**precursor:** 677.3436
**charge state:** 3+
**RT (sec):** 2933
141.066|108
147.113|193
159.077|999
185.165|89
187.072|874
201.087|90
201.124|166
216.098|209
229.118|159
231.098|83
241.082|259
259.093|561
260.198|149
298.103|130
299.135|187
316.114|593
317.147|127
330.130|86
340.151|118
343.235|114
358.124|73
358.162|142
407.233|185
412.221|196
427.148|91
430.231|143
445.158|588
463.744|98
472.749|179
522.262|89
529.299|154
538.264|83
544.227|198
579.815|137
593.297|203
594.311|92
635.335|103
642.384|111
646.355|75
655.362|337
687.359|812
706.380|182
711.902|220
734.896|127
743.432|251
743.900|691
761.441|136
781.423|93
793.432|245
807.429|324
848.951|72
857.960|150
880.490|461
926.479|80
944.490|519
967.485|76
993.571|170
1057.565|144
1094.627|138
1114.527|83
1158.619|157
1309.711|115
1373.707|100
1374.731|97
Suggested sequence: DAEEVISQTIHTIADM[Oxidation]IK [0.99]
Intensity explained: 92%; Cleavages seen: 15 of 17; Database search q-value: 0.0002
Labelled peaks:
- 147.11: y1
- 159.08: a2
- 187.07: b2
- 201.09: int. AE
- 201.12: int. IS
- 216.10: int. SQ
- 229.12: int. EV
- 231.10: int. EE-CO
- 241.08: int. EE-H2O
- 259.09: int. EE
- 260.20: y2
- 298.10: b3-H2O
- 299.14: int. SQT-H2O
- 316.11: b3
- 317.15: int. SQT
- 330.13: int. AEE
- 340.15: int. EEV-H2O
- 343.24: y3-CH4SO
- 358.16: int. EEV
- 407.23: y3
- 427.15: b4-H2O
- 430.23: int. ISQT
- 445.16: b4
- 463.74: y8-H2O(2+)
- 472.75: y8(2+)
- 522.26: y4
- 529.30: y5-CH4SO
- 544.23: b5
- 579.82: y10(2+)
- 593.30: y5
- 635.34: y11-NH3(2+)
- 642.38: y6-CH4SO
- 655.36: y12-CH4SO(2+)
- 687.36: y12(2+)
- 706.38: y6
- 711.90: y13-CH4SO(2+)
- 734.90: y13-H2O(2+)
- 743.43: y7-CH4SO
- 743.90: y13(2+)
- 761.44: y14-CH4SO(2+)
- 793.43: y14(2+)
- 807.43: y7
- 848.95: y15-H2O(2+)
- 857.96: y15(2+)
- 880.49: y8-CH4SO
- 926.48: y8-H2O
- 944.49: y8
- 993.57: y9-CH4SO
- 1057.57: y9
- 1094.63: y10-CH4SO
- 1158.62: y10
- 1309.71: y12-CH4SO
- 1373.71: y12

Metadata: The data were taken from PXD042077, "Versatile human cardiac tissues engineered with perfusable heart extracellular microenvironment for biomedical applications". Sampled organism(s): Sus scrofa domesticus. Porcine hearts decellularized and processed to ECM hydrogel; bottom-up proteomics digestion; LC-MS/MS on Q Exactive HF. The sample: material: decellularized heart extracellular matrix hydrogel. The peptides result from digestion with trypsin. Acquired on Q Exactive HF with HCD.